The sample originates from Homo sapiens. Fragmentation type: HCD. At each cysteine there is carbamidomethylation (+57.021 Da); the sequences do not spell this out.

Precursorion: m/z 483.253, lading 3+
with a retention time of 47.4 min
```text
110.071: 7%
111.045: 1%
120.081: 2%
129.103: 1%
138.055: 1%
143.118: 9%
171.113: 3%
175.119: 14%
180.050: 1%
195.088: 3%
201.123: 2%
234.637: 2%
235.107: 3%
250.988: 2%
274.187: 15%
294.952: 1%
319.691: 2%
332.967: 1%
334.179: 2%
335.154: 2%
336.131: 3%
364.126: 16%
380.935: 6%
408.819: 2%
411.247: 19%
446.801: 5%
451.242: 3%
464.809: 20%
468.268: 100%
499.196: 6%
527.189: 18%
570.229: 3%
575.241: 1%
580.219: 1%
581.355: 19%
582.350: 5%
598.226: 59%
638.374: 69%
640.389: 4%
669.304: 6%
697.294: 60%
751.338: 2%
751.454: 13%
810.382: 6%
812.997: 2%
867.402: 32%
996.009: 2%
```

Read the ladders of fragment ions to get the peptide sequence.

The neutral mass is 1446.737 Da for the 3+ precursor at m/z 483.253.

In the y series, reading runs from the C-terminus and begins at water plus a proton (19.018):
y1 175.119: +156.101 = R
y2 274.187: +99.068 = V
y3 411.247: +137.060 = H
y4 468.268: +57.021 = G
y5 581.355: +113.087 = L/I
y6 638.374: +57.019 = G
y7 751.454: +113.080 = L/I
MH+ minus the last y ion: 696.29 = a stretch that the mass alone does not identify

b ladder as read from the N-terminus, with a proton (1.007) as the base:
b 364.126: +363.119 = a stretch that the mass alone does not identify
b 527.189: +163.063 = Y
b 598.226: +71.037 = A
b 697.294: +99.068 = V
b 810.382: +113.088 = L/I
b 867.402: +57.020 = G

These steps get as far as {363.119}YAVLGLGHVR, leaving the gaps open. L stands for leucine or isoleucine, which have the same mass.

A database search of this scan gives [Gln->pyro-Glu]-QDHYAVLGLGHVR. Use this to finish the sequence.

363.119: [Gln->pyro-Glu]-QDH, 363.118 by calculation
The peptide's calculated mass is 1446.737 Da.

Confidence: 99%
Identified fragments: 175.119 y1+, 274.187 y2+, 411.247 y3+, 468.268 y4+, 234.637 y4++, 581.355 y5+, 638.374 y6+, 319.691 y6++, 751.454 y7+, 364.126 b3+, 527.189 b4+, 598.226 b5+, 697.294 b6+, 810.382 b7+, 867.402 b8+, 451.242 y4-NH3+, 580.219 b5-H2O+, 336.131 a3+, 499.196 a4+, 570.229 a5+, 669.304 a6+, 143.118 int(AV-CO), 171.113 int(AV), 195.088 int(GH), 235.107 int(YA), 334.179 int(YAV), 110.071 imm H